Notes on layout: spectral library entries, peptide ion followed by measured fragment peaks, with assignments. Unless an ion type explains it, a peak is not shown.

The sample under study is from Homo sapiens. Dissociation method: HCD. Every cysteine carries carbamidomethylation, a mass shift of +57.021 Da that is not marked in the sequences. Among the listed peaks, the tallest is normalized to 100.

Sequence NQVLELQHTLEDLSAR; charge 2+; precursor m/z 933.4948
175.119 <10%> (y1)
213.159 <4%> (internal-VL)
226.082 <20%> (b2-NH3)
243.109 <100%> (b2)
243.132 <5%> (internal-LE)
246.156 <3%> (y2)
324.166 <3%> (b3-H2O)
325.151 <13%> (b3-NH3)
333.188 <11%> (y3)
342.176 <79%> (b3)
438.234 <6%> (b4-NH3)
446.272 <50%> (y4)
455.260 <21%> (b4)
512.265 <3%> (y9-H2O++)
521.272 <6%> (y9++)
561.300 <18%> (y5)
566.295 <3%> (b5-H2O)
567.278 <11%> (b5-NH3)
584.304 <25%> (b5)
641.841 <6%> (y11++)
680.363 <5%> (b6-NH3)
690.341 <15%> (y6)
697.383 <13%> (b6)
706.364 <7%> (y12++)
753.900 <3%> (y13-H2O++)
754.402 <4%> (y13-H2O++ isotope)
762.902 <21%> (y13++)
803.426 <26%> (y7)
812.438 <21%> (y14++)
825.445 <5%> (b7)
867.952 <6%> (y15-NH3++)
904.473 <49%> (y8)
924.482 <24%> (precursor-H2O++)
924.979 <36%> (precursor-NH3++)
962.510 <7%> (b8)
1023.520 <7%> (y9-H2O)
1041.531 <80%> (y9)
1063.555 <7%> (b9)
1151.577 <7%> (y10-H2O)
1152.564 <15%> (y10-NH3)
1169.589 <49%> (y10)
1282.675 <45%> (y11)
1305.682 <5%> (b11)
1393.695 <8%> (y12-H2O)
1411.717 <40%> (y12)
1420.705 <11%> (b12)
1507.774 <3%> (y13-NH3)
1524.800 <38%> (y13)
1623.875 <12%> (y14)
Assignment confidence: 90%

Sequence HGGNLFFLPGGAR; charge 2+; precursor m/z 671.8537
110.072 <100%> (H immonium)
120.081 <6%> (F immonium)
167.093 <8%> (a2)
175.119 <11%> (y1)
195.088 <54%> (b2)
229.093 <4%> (internal-GGN)
234.098 <10%> (b3-H2O)
252.109 <8%> (b3)
283.142 <3%> (internal-PGGA)
338.157 <3%> (a4)
349.126 <2%> (b4-NH3)
366.151 <16%> (b4)
440.225 <14%> (y5-NH3)
451.242 <13%> (a5)
457.252 <41%> (y5)
462.211 <4%> (b5-NH3)
479.237 <17%> (b5)
553.306 <2%> (y6-NH3)
570.335 <15%> (y6)
598.308 <5%> (a6)
609.279 <3%> (b6-NH3)
626.304 <11%> (b6)
662.850 <24%> (precursor-H2O++)
663.346 <25%> (precursor-NH3++)
700.374 <4%> (y7-NH3)
717.404 <32%> (y7)
745.378 <3%> (a7)
773.369 <9%> (b7)
864.472 <40%> (y8)
868.442 <3%> (b8-H2O)
886.457 <10%> (b8)
977.556 <13%> (y9)
1091.599 <10%> (y10)
1148.621 <29%> (y11)
1205.643 <60%> (y12)
Assignment confidence: 99%

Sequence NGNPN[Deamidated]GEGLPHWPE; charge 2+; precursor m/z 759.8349
110.072 <12%> (H immonium)
144.077 <3%> (a2)
155.045 <10%> (b2-NH3)
159.092 <23%> (W immonium)
172.072 <44%> (b2)
213.087 <3%> (internal-PN[Deamidated])
235.119 <44%> (internal-PH)
245.113 <100%> (y2)
258.119 <8%> (a3)
268.106 <6%> (b3-H2O)
269.088 <25%> (b3-NH3)
286.115 <49%> (b3)
399.151 <10%> (internal-PN[Deamidated]GE)
421.199 <17%> (internal-PHW)
431.193 <30%> (y3)
569.257 <16%> (internal-PN[Deamidated]GEGL)
608.273 <8%> (y11-H2O++)
617.281 <61%> (y11++)
665.302 <45%> (y5)
835.405 <15%> (y7)
837.336 <3%> (b9-NH3)
1021.476 <12%> (y9)
1136.502 <13%> (y10)
1215.537 <11%> (y11-H2O)
1233.554 <60%> (y11)
Assignment confidence: 99%

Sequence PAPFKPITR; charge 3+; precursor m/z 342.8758
120.081 <7%> (F immonium)
141.103 <41%> (a2)
158.093 <1%> (y1-NH3)
169.098 <26%> (b2)
175.120 <12%> (y1)
183.150 <9%> (internal-PI-CO)
211.145 <4%> (internal-PI)
217.134 <39%> (internal-PF-CO)
243.656 <19%> (y4++)
245.130 <16%> (internal-PF)
259.142 <4%> (y2-NH3)
266.151 <5%> (b3)
276.169 <23%> (y2)
286.846 <2%> (y7+++)
307.704 <3%> (y5++)
316.168 <1%> (internal-APF)
373.226 <7%> (internal-PFK)
385.224 <4%> (a4)
389.252 <17%> (y3)
413.219 <3%> (b4)
421.255 <1%> (y7-NH3++)
429.765 <21%> (y7++)
465.283 <6%> (y8++)
468.295 <1%> (y4-H2O)
469.277 <7%> (y4-NH3)
486.305 <100%> (y4)
597.371 <1%> (y5-NH3)
614.400 <27%> (y5)
761.468 <19%> (y6)
Assignment confidence: 99%